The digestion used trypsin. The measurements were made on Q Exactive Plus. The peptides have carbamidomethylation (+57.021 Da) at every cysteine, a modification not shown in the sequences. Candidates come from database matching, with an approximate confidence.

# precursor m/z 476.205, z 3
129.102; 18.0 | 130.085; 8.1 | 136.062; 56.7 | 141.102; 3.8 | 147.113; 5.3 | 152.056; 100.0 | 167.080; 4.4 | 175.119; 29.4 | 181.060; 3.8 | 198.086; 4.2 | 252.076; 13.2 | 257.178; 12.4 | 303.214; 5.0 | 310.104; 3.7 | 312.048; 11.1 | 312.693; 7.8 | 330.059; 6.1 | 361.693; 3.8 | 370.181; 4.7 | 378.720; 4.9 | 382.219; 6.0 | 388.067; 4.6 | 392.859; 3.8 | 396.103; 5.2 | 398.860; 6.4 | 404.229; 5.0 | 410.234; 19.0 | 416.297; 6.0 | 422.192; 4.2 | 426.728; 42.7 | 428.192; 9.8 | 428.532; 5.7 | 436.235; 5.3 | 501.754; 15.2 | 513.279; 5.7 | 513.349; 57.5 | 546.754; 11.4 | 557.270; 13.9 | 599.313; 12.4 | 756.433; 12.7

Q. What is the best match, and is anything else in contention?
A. S[Phospho]QEDMNEPLKR 99%

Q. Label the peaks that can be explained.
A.
175.12: y_1
303.21: y_2
416.30: y_3
513.35: y_4
257.18: y_4++
756.43: y_6
378.72: y_6++
501.75: y_8++
312.69: y_5-H2O++
557.27: y_9-H2O++
198.09: b_2-H3PO4

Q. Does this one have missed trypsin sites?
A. 1; cleavage was missed after K10.

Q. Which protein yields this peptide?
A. CLIP-associating protein 2 (CLASP2, O75122), residues 955 to 965.